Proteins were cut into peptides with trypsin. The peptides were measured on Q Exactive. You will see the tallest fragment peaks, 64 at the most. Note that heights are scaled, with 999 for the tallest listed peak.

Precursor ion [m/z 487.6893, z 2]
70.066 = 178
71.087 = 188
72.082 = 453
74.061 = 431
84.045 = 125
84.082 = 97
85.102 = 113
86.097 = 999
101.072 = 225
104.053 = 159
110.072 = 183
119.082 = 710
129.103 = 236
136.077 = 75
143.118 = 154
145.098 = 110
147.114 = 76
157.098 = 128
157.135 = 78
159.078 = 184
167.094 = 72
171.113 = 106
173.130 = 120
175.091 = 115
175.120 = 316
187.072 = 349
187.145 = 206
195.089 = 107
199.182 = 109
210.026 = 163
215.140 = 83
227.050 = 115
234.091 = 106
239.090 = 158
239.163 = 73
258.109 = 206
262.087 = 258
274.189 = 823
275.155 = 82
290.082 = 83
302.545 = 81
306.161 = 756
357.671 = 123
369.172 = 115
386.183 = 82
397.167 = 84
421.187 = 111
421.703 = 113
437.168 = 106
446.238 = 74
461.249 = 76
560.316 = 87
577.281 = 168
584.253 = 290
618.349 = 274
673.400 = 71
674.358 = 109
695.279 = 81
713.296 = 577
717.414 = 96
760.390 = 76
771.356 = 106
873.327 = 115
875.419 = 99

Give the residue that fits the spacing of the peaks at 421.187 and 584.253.
The observed gap, 163.066, agrees with the residue mass of tyrosine (Y), 163.063.

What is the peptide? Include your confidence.
TC(+57.02)EYDMR
Probability correct: 0.99

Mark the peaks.
74.061 [a1]; 84.045 [imm E-H2O]; 104.053 [imm M]; 136.077 [imm Y]; 175.120 [y1]; 234.091 [a2]; 262.087 [b2]; 306.161 [y2]; 421.187 [y3]; 437.168 [y6++]; 584.253 [y4]; 695.279 [y5-H2O]; 713.296 [y5]; 873.327 [y6]
Likely also present: MAGHMGDVR/2 at m/z 487.22, with 274.189 [y2]; 397.167 [b4]; 446.238 [y4]; 577.281 [y5]; 771.356 [y7]